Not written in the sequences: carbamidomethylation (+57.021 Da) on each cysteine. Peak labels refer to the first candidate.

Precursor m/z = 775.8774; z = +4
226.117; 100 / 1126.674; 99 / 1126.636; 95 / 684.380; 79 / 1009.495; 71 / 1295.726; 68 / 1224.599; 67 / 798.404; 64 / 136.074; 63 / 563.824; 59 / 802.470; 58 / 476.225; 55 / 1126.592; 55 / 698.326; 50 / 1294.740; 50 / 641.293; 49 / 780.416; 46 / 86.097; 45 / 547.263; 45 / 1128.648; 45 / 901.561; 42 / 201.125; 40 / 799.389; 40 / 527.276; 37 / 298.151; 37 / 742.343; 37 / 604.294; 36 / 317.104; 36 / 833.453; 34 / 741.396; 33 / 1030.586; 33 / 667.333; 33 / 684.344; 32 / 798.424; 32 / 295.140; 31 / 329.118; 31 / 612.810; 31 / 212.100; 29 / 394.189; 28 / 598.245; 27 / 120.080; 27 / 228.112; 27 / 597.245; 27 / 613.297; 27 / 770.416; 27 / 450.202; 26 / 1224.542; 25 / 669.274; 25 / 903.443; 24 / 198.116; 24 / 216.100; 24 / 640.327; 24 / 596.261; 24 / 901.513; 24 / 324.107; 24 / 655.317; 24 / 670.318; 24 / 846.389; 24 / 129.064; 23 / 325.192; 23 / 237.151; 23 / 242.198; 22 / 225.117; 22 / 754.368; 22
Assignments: y7 at 802.470; y10 at 1126.636; y10^2 at 563.824; y12 at 1294.740; b6 at 684.380; b7 at 741.396; b8 at 798.404; b10 at 1009.495; b13 at 1224.599; b13^2 at 612.810; b16^2 at 742.343; b6-17 at 667.333; b11-17^2 at 547.263; b13-17^2 at 604.294; b15-17^2 at 698.326; a2 at 242.198; a8 at 770.416; int. TGG at 216.100; int. PQVSND at 641.293; Imm-L/I at 86.097; Imm-Y at 136.074
Candidates:
1. RLLEGDGGPNTGGMGAYCPAPQVSNDLLLK, 90%
Modifications: only the fixed ones
Formula: C132H214N38O44S2
Precursor mass error: -10.1 ppm
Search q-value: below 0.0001
Observed mass: 3099.480 Da
Order taken from the database: R1-D6, P9-N10, T11-G13, M14-A16, Y17-C18, P19-A20, P21-V23, S24-K30

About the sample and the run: The specimen is from Homo sapiens. Recorded for this sample: material: induced pluripotent stem cells; strain: 32R1-P32. The proteins had been digested by trypsin. MS/MS acquired on TripleTOF 5600.